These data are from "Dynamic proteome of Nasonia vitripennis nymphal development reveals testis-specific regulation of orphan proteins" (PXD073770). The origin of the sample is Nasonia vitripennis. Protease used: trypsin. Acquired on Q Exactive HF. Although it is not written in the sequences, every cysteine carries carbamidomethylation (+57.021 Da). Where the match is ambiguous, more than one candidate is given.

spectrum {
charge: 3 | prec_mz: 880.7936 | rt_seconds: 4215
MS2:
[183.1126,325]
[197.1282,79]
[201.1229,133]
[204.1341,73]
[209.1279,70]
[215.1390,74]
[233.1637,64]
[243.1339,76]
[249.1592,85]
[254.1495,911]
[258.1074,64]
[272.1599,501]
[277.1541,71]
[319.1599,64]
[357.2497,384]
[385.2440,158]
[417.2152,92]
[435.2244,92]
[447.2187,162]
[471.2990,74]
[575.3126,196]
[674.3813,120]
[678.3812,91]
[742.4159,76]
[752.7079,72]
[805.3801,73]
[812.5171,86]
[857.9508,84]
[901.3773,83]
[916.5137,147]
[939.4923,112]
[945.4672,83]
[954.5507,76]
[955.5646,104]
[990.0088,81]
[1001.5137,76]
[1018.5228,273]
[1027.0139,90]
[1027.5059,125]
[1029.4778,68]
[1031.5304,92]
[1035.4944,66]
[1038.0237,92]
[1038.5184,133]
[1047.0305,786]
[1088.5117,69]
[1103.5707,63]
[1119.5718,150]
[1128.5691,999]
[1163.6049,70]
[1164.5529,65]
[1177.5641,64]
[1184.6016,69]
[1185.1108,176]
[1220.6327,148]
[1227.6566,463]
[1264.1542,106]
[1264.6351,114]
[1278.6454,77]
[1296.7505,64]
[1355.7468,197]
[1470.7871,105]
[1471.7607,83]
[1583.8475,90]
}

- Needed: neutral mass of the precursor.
  Result 2639.359 Da; calc: (m/z − 1.00728) × 3.

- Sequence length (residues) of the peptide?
  24 residues in total.

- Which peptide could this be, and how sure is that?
  LSAIYGGTYMLDKPVDEIVKQDGK [0.99]

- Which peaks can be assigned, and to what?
  1128.57 is y20(2+), 254.15 is b3-H2O, 1047.03 is y19(2+), 272.16 is b3, 1227.66 is y11, 357.25 is a4, 183.11 is b2-H2O, 1018.52 is y18(2+), 1355.75 is y12, 575.31 is y5, 1185.11 is y21(2+), 447.22 is y4, 385.24 is b4, 1119.57 is y20-H2O(2+), 1220.63 is y22(2+), 916.51 is y8, 201.12 is b2, 1038.52 is y19-NH3(2+), 674.38 is y6, 939.49 is y16(2+), 1264.15 is y23(2+), 1470.79 is y13, 435.22 is int(SAIY), 1031.53 is y9, 1038.02 is y19-H2O(2+), 678.38 is y12(2+), 1583.85 is y14, 249.16 is int(IY-CO), 857.95 is y15(2+), 990.01 is y17(2+), 197.13 is int(PV), 243.13 is int(EI), 215.14 is int(EI-CO), 204.13 is y2, 277.15 is int(IY), 319.16 is y3

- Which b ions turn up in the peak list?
  b2, b3 and b4.